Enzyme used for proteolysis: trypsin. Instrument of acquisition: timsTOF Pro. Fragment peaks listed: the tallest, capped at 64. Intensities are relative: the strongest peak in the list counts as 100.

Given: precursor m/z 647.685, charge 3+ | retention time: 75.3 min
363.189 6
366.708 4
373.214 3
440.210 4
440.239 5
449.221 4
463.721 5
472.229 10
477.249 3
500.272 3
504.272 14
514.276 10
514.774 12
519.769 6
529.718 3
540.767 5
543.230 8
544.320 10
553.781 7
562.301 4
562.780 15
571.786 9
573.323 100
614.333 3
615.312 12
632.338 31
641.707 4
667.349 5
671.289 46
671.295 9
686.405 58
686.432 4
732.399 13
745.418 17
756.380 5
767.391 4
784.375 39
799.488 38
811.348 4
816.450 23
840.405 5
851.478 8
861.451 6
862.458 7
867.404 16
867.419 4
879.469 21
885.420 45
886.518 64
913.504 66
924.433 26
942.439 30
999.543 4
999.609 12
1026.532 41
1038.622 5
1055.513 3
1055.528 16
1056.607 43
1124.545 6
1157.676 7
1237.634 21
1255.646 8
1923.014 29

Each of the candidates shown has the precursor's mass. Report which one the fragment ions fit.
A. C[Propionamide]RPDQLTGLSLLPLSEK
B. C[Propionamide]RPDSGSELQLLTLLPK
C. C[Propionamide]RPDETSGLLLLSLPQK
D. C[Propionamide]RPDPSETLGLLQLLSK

(A)
b and y ions with a match: 15 for A, 1 for B, 1 for C and 1 for D.

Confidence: 99%
Fragment assignments: y5 = 573.323, y8 = 886.518, y6 = 686.405, b7 = 885.420, b6 = 784.375, y7 = 799.488, b8 = 942.439, b8-18 = 924.433, b11-18 = 1237.634, b9 = 1055.528, b10-18^2 = 562.780, y9 = 999.609, b10^2 = 571.786, b5 = 671.295, b11 = 1255.646, b4 = 543.230, y11 = 1157.676, b10-18 = 1124.545, y3 = 363.189, y10-18 = 1038.622, a6 = 756.380, b7-18 = 867.419